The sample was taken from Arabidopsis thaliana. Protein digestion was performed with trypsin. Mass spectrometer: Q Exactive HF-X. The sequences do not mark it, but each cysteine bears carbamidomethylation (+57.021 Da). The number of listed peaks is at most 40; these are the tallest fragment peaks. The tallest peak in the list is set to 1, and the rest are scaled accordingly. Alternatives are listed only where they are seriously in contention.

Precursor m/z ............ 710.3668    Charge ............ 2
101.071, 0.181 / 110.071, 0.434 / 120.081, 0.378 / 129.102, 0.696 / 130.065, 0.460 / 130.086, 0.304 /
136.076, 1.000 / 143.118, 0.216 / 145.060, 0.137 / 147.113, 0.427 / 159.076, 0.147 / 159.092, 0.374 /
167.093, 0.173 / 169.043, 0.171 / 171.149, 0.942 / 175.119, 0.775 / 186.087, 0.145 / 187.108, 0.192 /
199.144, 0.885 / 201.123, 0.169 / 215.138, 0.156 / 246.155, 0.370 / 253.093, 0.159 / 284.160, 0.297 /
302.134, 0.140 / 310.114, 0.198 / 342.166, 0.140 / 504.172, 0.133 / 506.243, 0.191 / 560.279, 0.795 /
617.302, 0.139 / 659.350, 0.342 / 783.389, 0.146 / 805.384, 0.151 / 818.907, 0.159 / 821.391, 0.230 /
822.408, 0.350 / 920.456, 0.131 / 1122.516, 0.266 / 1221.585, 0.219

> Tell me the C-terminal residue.
Lysine, K.

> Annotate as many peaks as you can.
mz,ion
147.113,y1
506.243,y4
821.391,y7
920.456,y8
1122.516,y10
1221.585,y11
199.144,b2
129.102,y1-H2O
130.086,y1-NH3
171.149,a2
302.134,internal-VSD

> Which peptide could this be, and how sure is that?
VVVSDVSEVTEEK (confidence 0.99)

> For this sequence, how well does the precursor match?
Calculated m/z: 710.3643; error: +3.5 ppm.

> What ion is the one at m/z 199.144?
m/z 199.144 is identified as b2, representing the first 2 residues (VV), charge 1+.

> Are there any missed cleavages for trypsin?
Count: 0.